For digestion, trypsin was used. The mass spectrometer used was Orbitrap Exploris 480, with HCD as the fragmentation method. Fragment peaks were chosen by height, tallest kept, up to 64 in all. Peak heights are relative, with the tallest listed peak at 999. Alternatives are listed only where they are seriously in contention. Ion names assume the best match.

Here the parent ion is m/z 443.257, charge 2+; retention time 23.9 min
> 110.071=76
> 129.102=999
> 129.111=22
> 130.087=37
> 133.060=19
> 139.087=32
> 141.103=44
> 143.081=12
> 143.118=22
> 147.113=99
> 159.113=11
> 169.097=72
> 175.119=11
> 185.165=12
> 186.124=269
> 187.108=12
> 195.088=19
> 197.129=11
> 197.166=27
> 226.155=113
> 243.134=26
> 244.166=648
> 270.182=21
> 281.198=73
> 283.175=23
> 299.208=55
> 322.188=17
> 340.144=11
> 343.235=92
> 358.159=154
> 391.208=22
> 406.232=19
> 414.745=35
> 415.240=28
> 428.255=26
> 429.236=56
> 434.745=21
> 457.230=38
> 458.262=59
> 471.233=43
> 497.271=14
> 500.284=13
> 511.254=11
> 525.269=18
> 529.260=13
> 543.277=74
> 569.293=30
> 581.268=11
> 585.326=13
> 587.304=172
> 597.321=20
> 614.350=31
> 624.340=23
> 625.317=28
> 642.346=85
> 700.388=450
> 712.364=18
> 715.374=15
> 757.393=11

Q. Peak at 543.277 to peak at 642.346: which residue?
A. The match is valine (V): gap 99.069, residue mass 99.068.

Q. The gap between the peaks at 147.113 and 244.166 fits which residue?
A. Between the peaks lies a gap of 97.053, matching proline (P), for which the residue mass is 97.053.

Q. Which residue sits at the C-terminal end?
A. Lysine, written K.

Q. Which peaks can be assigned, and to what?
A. 129.10 y1-H2O, 130.09 y1-NH3, 147.11 y1, 169.10 b2-NH3, 186.12 b2, 197.13 int(VP), 226.16 y2-H2O, 243.13 int(LE), 244.17 y2, 281.20 b3-H2O, 299.21 b3, 343.24 y3, 358.16 int(LED), 406.23 y7-NH3^2+, 414.75 y7^2+, 428.26 b4, 434.75 precursor-NH3^2+, 457.23 int(LEDV), 458.26 y4, 525.27 b5-H2O, 543.28 b5, 569.29 y5-H2O, 587.30 y5, 614.35 a6, 624.34 b6-H2O, 625.32 b6-NH3, 642.35 b6, 700.39 y6

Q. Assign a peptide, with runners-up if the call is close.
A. GKLEDVPK (prob. 0.99)

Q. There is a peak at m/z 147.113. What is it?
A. The identity of the m/z 147.113 peak is y1: the last residue (K), charge 1+.